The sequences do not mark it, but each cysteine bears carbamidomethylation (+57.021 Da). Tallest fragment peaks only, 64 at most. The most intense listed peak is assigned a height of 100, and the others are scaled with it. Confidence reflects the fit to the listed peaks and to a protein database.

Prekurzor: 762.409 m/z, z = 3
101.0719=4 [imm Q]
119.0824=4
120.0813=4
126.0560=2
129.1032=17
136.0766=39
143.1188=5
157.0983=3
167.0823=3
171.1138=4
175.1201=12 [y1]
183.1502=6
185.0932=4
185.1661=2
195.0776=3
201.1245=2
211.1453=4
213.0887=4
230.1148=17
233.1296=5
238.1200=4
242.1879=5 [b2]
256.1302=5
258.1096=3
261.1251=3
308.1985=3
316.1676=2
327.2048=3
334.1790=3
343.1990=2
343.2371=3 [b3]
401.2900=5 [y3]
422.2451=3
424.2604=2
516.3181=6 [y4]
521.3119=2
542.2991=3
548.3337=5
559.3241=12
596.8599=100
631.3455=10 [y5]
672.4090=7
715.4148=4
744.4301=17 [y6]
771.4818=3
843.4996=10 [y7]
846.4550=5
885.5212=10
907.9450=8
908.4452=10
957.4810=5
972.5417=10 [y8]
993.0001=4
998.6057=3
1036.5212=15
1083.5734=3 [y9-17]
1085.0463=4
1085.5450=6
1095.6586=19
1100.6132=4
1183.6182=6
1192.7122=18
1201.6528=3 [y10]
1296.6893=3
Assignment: IKTPDLGGNSTTQEVIDDIIR, very strong, 99%
Elemental formula: C97H165N27O36; Theoretical neutral mass: 2284.1911 Da; Intensity explained: 17%; Bond coverage: 10 of 20; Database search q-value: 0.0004; Taxon: Candida albicans; Neutral mass: 2284.205 Da; Order not shown by the fragments: I1-K2, P4-T11, T12-Q13

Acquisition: Organism of origin: Candida albicans. Experimental condition: material: isolated mitochondria; extract: FASP trypsin digest. Peptides were produced with trypsin as the protease. Instrument: LTQ Orbitrap Elite; fragmentation: HCD.